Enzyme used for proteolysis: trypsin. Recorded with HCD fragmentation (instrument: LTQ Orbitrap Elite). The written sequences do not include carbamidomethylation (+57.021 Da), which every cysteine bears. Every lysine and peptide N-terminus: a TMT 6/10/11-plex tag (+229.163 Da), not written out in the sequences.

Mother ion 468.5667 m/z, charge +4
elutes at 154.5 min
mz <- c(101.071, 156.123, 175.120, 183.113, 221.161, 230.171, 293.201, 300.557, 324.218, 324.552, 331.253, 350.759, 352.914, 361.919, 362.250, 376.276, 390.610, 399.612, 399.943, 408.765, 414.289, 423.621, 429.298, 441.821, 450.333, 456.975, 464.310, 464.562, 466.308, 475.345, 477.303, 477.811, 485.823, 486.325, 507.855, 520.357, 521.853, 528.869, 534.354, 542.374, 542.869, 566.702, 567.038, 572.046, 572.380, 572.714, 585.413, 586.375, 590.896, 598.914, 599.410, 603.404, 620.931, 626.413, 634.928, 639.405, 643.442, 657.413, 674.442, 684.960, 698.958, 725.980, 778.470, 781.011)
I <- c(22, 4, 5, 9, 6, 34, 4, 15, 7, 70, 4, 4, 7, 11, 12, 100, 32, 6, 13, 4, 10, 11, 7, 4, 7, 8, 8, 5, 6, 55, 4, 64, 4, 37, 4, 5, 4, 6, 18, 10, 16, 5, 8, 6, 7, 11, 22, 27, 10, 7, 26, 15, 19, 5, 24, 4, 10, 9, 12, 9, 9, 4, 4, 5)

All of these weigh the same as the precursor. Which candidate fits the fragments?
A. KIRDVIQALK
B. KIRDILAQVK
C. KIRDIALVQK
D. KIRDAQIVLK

B, namely KIRDILAQVK.

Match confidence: secure
Ion assignments:
* 101.071 = Imm-Q
* 230.171 = cleaved tag
* 324.552 = b4+++
* 350.759 = b2++
* 362.250 = b5+++
* 376.276 = y1+
* 399.943 = b6+++
* 423.621 = b7+++
* 464.310 = prec-NH3++++
* 464.562 = prec-NH3++++ M+1
* 466.308 = b8+++
* 475.345 = y2+
* 477.811 = b4-NH3++
* 486.325 = b4++
* 534.354 = b5-NH3++
* 542.869 = b5++
* 586.375 = y8++
* 590.896 = b6-NH3++
* 599.410 = b6++
* 603.404 = y3+
* 626.413 = b7-NH3++
* 634.928 = b7++
* 657.413 = y4-NH3+
* 674.442 = y4+
* 698.958 = b8++